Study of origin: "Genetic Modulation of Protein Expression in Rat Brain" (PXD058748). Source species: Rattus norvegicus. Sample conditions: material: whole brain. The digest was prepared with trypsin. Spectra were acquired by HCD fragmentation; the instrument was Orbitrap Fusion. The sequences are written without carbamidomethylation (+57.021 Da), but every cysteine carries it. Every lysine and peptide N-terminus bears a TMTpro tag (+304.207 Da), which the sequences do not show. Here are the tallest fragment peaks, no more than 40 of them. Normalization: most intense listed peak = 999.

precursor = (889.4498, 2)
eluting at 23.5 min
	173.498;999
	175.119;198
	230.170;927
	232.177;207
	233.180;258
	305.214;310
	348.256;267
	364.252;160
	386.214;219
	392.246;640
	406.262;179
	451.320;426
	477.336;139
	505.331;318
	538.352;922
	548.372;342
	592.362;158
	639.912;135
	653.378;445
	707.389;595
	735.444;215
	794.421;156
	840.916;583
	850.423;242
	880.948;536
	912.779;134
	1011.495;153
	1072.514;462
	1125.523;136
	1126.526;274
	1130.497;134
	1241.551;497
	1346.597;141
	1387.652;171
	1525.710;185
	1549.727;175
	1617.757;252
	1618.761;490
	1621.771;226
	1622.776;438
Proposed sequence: SLSDSESDDSK
ID confidence: 99%
Elemental formula: C60[13C]14H122N14[15N]4O31; Mass error: -1.3 ppm; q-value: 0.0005
Assignments:
305.21: intact tag
364.25: a1
392.25: b1
451.32: y1
477.34: a2
505.33: b2
538.35: y2
592.36: b3
653.38: y3
707.39: b4
794.42: b5
1125.52: b8